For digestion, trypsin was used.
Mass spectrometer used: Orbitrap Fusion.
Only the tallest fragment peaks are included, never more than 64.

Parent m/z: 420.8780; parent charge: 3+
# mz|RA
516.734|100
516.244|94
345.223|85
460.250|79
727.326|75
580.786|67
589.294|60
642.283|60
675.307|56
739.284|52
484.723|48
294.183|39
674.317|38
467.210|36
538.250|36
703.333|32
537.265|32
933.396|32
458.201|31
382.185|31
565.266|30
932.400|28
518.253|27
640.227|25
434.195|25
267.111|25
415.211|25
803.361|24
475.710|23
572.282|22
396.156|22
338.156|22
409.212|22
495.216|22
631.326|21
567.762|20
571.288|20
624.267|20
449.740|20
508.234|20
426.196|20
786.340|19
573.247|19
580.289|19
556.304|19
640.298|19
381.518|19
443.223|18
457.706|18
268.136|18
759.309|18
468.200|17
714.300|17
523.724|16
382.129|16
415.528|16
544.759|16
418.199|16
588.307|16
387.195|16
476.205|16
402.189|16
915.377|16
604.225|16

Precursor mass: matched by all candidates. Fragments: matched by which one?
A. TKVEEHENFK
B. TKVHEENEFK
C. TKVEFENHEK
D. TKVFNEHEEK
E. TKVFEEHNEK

A, sequence TKVEEHENFK.

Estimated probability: 99%
Peak annotations:
* 294.183 = y2+
* 387.195 = y9+++
* 402.189 = y6++
* 415.211 = precursor-NH3+++
* 418.199 = b7-H2O++
* 457.706 = y7-H2O++
* 458.201 = y7-NH3++
* 475.710 = b8-NH3++
* 495.216 = VEEH internal
* 516.244 = y8++
* 537.265 = y4+
* 571.288 = y9-H2O++
* 580.289 = y9++
* 674.317 = y5+
* 786.340 = y6-NH3+
* 803.361 = y6+
* 915.377 = y7-NH3+
* 932.400 = y7+
* 933.396 = y7+ isotope